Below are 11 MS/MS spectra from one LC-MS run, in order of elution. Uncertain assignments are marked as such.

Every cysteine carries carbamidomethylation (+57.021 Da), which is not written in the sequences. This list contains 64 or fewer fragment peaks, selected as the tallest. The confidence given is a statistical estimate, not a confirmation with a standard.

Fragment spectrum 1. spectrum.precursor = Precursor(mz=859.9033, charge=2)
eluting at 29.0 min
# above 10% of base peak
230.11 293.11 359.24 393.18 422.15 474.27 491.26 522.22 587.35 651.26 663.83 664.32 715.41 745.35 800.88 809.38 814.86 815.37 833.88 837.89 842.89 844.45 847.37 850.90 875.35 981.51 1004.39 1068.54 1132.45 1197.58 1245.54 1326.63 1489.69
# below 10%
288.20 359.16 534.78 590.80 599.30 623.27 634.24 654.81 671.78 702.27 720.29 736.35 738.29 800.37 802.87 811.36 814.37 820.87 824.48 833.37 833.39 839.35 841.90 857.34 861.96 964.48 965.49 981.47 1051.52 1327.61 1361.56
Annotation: 288.20 [y2] | 359.24 [y3] | 474.27 [y4] | 587.35 [y5] | 715.41 [y6] | 844.45 [y7] | 981.51 [y8] | 491.26 [y8++] | 1068.54 [y9] | 534.78 [y9++] | 1197.58 [y10] | 599.30 [y10++] | 1326.63 [y11] | 663.83 [y11++] | 1489.69 [y12] | 745.35 [y12++] | 809.38 [y13++] | 230.11 [b2] | 393.18 [b3] | 522.22 [b4] | 651.26 [b5] | 738.29 [b6] | 875.35 [b7] | 1004.39 [b8] | 1132.45 [b9] | 1245.54 [b10] | 623.27 [b10++] | 964.48 [y8-NH3] | 1051.52 [y9-NH3] | 654.81 [y11-H2O++] | 736.35 [y12-H2O++] | 800.37 [y13-H2O++] | 800.88 [y13-NH3++] | 634.24 [b5-NH3] | 720.29 [b6-H2O] | 857.34 [b7-H2O] | 671.78 [b11-H2O++] | 850.90 [precursor-H2O++] | 293.11 [internal YE] | 422.15 [internal YEE] | 965.49 [y8-NH3 M+1]
Likeliest peptide: TQYEESHEQIDALR (0.75)

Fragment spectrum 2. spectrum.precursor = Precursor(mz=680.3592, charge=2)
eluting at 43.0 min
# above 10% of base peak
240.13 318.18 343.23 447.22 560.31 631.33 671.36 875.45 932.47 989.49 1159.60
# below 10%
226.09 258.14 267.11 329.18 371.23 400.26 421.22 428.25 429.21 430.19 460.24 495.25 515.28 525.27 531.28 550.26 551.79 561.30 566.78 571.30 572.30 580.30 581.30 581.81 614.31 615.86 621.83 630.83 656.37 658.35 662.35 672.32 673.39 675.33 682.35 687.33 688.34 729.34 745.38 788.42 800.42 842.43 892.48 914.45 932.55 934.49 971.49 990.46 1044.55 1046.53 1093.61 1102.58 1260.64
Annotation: 318.18 [y3] | 447.22 [y4] | 560.31 [y5] | 673.39 [y6] | 788.42 [y7] | 875.45 [y8] | 932.47 [y9] | 989.49 [y10] | 495.25 [y10++] | 1102.58 [y11] | 551.79 [y11++] | 1159.60 [y12] | 580.30 [y12++] | 1260.64 [y13] | 630.83 [y13++] | 258.14 [b3] | 371.23 [b4] | 428.25 [b5] | 572.30 [b7] | 687.33 [b8] | 800.42 [b9] | 429.21 [y4-H2O] | 430.19 [y4-NH3] | 656.37 [y6-NH3] | 914.45 [y9-H2O] | 971.49 [y10-H2O] | 571.30 [y12-H2O++] | 621.83 [y13-H2O++] | 240.13 [b3-H2O] | 343.23 [a4] | 400.26 [a5] | 671.36 [precursor-H2O++] | 329.18 [internal TGIG]
Likeliest peptide: VTGIGGSN(+0.98)ILEGNK (0.99)
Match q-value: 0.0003; Stretches of unproven order: G12-K14

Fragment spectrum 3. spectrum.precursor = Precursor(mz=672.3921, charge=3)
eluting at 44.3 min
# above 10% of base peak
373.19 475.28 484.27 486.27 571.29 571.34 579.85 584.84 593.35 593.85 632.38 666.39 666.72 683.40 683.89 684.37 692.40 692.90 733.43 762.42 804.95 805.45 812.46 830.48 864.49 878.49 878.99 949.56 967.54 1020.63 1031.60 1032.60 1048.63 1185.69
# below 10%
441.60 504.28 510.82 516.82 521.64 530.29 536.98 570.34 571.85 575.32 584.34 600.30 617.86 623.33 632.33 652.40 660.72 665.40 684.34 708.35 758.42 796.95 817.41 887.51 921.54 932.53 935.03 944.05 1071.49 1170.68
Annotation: 632.38 [y5] | 733.43 [y6] | 830.48 [y7] | 967.54 [y8] | 484.27 [y8++] | 887.51 [y16++] | 944.05 [y17++] | 949.56 [b9] | 475.28 [b9++] | 1048.63 [b10] | 1185.69 [b11] | 593.35 [b11++] | 692.40 [b13++] | 804.95 [b15++] | 878.49 [b16++] | 935.03 [b17++] | 812.46 [y7-H2O] | 878.99 [y16-NH3++] | 762.42 [b7-NH3] | 932.53 [b9-NH3] | 1031.60 [b10-NH3] | 584.34 [b11-H2O++] | 584.84 [b11-NH3++] | 683.40 [b13-H2O++] | 1020.63 [a10] | 666.39 [precursor-H2O+++] | 666.72 [precursor-NH3+++] | 373.19 [internal PQF] | 571.29 [internal PTPQF] | 684.37 [internal PTPQFI] | 593.85 [b11++ M+1] | 692.90 [b13++ M+1] | 805.45 [b15++ M+1]
Likeliest peptide: QLVNRPALGVHPTPQFIK (0.99)
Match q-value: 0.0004; Cleavage: one end was not made by the enzyme; Stretches of unproven order: V3-G9, P14-Q15

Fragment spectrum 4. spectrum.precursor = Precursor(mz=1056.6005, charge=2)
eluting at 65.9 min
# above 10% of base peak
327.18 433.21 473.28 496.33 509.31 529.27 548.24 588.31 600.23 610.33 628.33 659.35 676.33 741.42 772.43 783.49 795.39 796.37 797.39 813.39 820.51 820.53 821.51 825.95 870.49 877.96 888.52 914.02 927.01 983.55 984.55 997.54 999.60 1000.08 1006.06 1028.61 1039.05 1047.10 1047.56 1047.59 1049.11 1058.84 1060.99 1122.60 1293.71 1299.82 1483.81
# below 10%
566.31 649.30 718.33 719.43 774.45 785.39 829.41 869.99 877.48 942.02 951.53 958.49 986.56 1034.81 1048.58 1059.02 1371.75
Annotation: 496.33 [y4] | 820.51 [y7] | 433.21 [b4] | 548.24 [b5] | 676.33 [b6] | 813.39 [b7] | 999.60 [y9-NH3] | 795.39 [b7-H2O] | 796.37 [b7-NH3] | 785.39 [a7] | 1047.10 [precursor-NH3++] | 821.51 [y7 M+1]
Likeliest peptide: DFGLDKHPAIPVPNIHVIK via the M+2 peak (0.70)

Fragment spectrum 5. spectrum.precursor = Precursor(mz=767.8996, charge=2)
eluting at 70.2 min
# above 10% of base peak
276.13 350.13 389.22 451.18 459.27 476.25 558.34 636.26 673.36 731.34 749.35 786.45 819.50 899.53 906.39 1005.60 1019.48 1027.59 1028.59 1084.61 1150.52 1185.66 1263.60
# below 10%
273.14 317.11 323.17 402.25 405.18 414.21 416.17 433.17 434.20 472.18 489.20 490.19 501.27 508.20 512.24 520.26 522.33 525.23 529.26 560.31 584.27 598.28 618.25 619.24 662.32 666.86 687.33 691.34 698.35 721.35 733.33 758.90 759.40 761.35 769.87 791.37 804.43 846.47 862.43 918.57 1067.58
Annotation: -
Likeliest peptide: no peptide assigned

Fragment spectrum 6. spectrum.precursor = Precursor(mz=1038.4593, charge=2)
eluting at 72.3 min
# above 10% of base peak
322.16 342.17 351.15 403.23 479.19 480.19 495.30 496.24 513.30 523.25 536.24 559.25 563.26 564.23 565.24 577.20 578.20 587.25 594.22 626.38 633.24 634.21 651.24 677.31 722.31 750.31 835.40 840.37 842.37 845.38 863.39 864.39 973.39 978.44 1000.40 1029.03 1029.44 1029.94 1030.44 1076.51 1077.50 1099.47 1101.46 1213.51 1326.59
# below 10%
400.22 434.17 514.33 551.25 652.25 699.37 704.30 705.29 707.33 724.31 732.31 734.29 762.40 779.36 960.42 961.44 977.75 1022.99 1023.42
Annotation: 403.23 [y3] | 563.26 [y4] | 677.31 [y5] | 840.37 [y6] | 1000.40 [y7] | 1099.47 [y8] | 1213.51 [y9] | 1326.59 [y10] | 479.19 [b3] | 594.22 [b4] | 651.24 [b5] | 750.31 [b6] | 863.39 [b7] | 1076.51 [b9] | 732.31 [b6-H2O] | 845.38 [b7-H2O] | 960.42 [b8-NH3] | 322.16 [a2] | 722.31 [a6] | 835.40 [a7] | 1029.44 [precursor-H2O++] | 1029.94 [precursor-NH3++] | 1030.44 [precursor-NH3++ M+1]
Likeliest peptide: W(+15.99)FEDGVLNVCYNCLDR (0.50) / W(+15.99)FEDGVLNVCYNCIDR (0.20)
These differ only by I and L, which have the same mass.

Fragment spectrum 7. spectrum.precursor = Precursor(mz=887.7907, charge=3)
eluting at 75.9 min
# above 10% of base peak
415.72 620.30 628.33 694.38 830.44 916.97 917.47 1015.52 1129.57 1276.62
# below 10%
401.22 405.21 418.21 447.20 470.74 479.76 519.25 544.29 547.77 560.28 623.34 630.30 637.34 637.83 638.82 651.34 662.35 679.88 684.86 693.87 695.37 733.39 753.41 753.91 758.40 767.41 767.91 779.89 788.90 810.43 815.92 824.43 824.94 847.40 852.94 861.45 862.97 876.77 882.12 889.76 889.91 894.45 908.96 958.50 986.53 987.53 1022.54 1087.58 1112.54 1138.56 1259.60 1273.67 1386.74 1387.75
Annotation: 418.21 [y3] | 405.21 [b4] | 662.35 [b6] | 986.53 [b9] | 1087.58 [b10] | 544.29 [b10++] | 1273.67 [b11] | 637.34 [b11++] | 1386.74 [b12] | 693.87 [b12++] | 767.41 [b13++] | 824.43 [b14++] | 852.94 [b15++] | 916.97 [b16++] | 628.33 [b11-H2O++] | 684.86 [b12-H2O++] | 758.40 [b13-H2O++] | 815.92 [b14-NH3++] | 401.22 [internal TWL] | 447.20 [internal FNGQ] | 637.83 [b11++ M+1] | 694.38 [b12++ M+1] | 767.91 [b13++ M+1] | 824.94 [b14++ M+1] | 917.47 [b16++ M+1] | 987.53 [b9 M+1] | 1387.75 [b12 M+1]
Likeliest peptide: FSGIEKPQVTWLFNGQPLEANER via the M+1 peak (0.98)
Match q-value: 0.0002; Stretches of unproven order: F1-I4, E5-K6, P7-V9, P17-A20, N21-R23

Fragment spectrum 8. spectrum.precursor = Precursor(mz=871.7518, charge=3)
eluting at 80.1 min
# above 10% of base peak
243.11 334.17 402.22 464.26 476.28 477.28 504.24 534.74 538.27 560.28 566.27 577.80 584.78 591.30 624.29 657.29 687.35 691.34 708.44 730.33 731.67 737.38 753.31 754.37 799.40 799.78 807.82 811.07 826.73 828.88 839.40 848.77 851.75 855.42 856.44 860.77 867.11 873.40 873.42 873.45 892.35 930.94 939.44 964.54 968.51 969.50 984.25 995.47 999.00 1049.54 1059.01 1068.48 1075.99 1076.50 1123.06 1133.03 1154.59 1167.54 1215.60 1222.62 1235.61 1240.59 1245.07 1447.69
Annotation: 464.26 [b4] | 624.29 [b5] | 737.38 [b6] | 939.44 [b8] | 1068.48 [b9] | 534.74 [b9++] | 1167.54 [b10] | 730.33 [b12++] | 657.29 [b11-NH3++]
Likeliest peptide: HNVICISDEVYEWITYDPTKK via the M+3 peak (0.30)

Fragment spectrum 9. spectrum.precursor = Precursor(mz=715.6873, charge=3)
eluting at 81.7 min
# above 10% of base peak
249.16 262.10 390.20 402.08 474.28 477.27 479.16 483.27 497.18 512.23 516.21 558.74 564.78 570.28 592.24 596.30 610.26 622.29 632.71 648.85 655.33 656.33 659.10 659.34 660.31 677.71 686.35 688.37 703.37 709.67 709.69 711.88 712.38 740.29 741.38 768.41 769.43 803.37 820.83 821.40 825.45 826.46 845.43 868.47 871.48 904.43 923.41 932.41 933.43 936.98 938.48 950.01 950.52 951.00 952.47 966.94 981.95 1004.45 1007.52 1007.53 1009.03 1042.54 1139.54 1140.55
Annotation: 474.28 [y4] | 659.34 [y6] | 1139.54 [y10] | 570.28 [y10++] | 655.33 [y12++] | 711.88 [y13++] | 768.41 [y14++] | 868.47 [y16++] | 950.01 [y17++] | 1007.52 [y18++] | 610.26 [b5] | 686.35 [b12++] | 479.16 [b4-H2O] | 592.24 [b5-H2O] | 709.69 [precursor-H2O+++] | 712.38 [y13++ M+1] | 1140.55 [y10 M+1]
Likeliest peptide: MDYSLLIGIHDLDQGGVE(+14.02)R (0.80) / MDYSLLIGIHDLDQGGVER(+14.02) (0.05)
Same sequence; the site is what is uncertain.

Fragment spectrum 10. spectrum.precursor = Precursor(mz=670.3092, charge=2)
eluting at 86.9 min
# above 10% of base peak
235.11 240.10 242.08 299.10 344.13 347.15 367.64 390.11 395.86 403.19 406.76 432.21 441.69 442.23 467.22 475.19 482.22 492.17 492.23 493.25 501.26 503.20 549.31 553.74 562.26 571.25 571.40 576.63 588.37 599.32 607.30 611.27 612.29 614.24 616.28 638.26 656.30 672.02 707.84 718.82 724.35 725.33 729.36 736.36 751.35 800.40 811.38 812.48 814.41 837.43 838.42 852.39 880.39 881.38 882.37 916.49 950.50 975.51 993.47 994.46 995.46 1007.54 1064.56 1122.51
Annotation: 347.15 [y3] | 611.27 [y5] | 724.35 [y6] | 837.43 [y7] | 950.50 [y8] | 1007.54 [y9] | 1064.56 [y10] | 390.11 [b4] | 503.20 [b5] | 616.28 [b6] | 729.36 [b7] | 880.39 [b8] | 993.47 [b9] | 1122.51 [b10] | 442.23 [y4-H2O] | 852.39 [a8]
Likeliest peptide: DCGGILIELEQA with a sodium ion in place of a proton (+21.982 Da) (unlocalised) (0.90)

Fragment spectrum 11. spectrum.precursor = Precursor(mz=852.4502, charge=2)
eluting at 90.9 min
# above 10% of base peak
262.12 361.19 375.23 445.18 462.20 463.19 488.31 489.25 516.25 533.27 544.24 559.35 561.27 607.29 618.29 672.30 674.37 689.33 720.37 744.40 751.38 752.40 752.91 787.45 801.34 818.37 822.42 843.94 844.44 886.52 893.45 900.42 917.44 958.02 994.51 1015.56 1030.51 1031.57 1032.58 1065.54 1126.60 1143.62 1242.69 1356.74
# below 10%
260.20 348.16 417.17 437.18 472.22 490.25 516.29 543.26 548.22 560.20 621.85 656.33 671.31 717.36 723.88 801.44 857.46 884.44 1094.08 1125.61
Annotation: -
Likeliest peptide: unknown

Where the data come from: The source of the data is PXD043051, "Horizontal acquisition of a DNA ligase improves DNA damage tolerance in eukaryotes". Organism: Adineta vaga. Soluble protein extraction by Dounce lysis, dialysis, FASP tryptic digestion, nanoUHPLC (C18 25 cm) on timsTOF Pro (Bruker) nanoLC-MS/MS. Sample conditions: material: whole animal soluble protein extract. Digestion protease: trypsin. The experiment used timsTOF Pro as its mass spectrometer.